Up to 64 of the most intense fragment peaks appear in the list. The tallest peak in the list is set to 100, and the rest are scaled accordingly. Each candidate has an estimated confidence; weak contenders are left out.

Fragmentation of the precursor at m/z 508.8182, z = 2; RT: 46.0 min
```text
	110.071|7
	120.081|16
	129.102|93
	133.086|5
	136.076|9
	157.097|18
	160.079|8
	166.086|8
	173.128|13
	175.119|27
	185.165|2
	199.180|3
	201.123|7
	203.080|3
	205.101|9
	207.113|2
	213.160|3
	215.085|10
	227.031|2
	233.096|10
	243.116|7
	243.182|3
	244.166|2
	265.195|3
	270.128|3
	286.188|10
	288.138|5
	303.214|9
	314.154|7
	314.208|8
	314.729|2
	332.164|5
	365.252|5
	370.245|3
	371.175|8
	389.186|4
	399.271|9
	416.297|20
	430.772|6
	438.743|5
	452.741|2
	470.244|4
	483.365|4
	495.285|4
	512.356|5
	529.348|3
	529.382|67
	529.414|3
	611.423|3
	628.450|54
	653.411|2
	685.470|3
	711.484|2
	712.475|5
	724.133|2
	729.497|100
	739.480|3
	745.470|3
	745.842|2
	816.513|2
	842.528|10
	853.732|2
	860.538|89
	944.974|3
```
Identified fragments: y1 175.119; y2 303.214; y3 416.297; y4 529.382; y4++ 265.195; y5 628.450; y5++ 314.729; y6 729.497; y6++ 365.252; y7 860.538; y7++ 430.772; b2 157.097; b3 288.138; b4 389.186; y2-NH3 286.188; y3-NH3 399.271; y4-NH3 512.356; y5-NH3 611.423; y6-H2O 711.484; y6-NH3 712.475; b3-H2O 270.128; b4-H2O 371.175; b5-H2O 470.244; a2 129.102; TV-CO internal 173.128; VL-CO internal 185.165; TV internal 201.123; MT-CO internal 205.101; VL internal 213.160; MT-H2O internal 215.085; MT internal 233.096; VMT-H2O internal 314.154; TVL internal 314.208; VMT internal 332.164
Candidate sequences: {"GVMTVLIKR": "99%"}
PTMs: none
Precursor error: +0.6 ppm
Intensity explained: 82%
Bonds covered: 7 of 8
Protein's organism: Homo sapiens
Precursor neutral mass: 1015.622 Da
Order not fixed by the main ion series: G1-V2

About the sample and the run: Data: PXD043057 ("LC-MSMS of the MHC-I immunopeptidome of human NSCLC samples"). The sample is from Homo sapiens. Experimental condition: material: lung tumor tissue; clinical group: non-small cell lung carcinoma; extract: MHC class I immunoprecipitation (W6/32), eluted peptides. Data were acquired on peptides that had not been treated with a protease. Acquired on orbitrap.